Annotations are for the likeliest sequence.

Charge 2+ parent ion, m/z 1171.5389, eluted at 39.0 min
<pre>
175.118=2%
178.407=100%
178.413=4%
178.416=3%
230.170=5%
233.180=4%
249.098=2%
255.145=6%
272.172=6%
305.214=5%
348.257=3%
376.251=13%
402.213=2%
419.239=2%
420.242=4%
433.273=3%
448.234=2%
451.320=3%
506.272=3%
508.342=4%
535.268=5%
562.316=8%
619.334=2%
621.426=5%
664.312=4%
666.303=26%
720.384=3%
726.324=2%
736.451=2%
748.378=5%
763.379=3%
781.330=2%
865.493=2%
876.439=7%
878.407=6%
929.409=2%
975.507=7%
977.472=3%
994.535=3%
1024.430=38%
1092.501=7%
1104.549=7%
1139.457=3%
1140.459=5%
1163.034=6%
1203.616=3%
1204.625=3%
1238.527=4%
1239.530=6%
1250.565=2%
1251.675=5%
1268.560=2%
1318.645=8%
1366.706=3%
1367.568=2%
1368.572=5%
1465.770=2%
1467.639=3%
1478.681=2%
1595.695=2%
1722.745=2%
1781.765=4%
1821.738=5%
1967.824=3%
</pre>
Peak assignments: 175.118 -> y1, 272.172 -> y2, 419.239 -> y3, 506.272 -> y4, 666.303 -> y5, 781.330 -> y6, 1024.430 -> y8, 1139.457 -> y9, 1238.527 -> y10, 1367.568 -> y11, 376.251 -> b1, 433.273 -> b2, 562.316 -> b3, 619.334 -> b4, 748.378 -> b5, 876.439 -> b6, 975.507 -> b7, 1104.549 -> b8, 1203.616 -> b9, 1318.645 -> b10, 255.145 -> y2-NH3, 402.213 -> y3-NH3, 348.257 -> a1, 720.384 -> a5, 1163.034 -> prec-NH3^2+, 305.214 -> intact tag, 1204.625 -> b9 isotope, 1239.530 -> y10 isotope
Possible peptides:
  [TMTpro]-AGEGEQVEVDGWDC[Carbamidomethyl]SFPR [99%]
Modifications: a TMTpro tag on the N-terminus and carbamidomethylation on C14
Monoisotopic mass: 2341.0606 Da
Share of listed intensity explained: 46%
Organism: Homo sapiens
Order not shown by the fragments: G11-W12

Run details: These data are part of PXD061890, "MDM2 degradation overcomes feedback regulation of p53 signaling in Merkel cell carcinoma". Species sampled: Homo sapiens. The protein sample was treated with trypsin for digestion. Instrument: Orbitrap Fusion Lumos, HCD.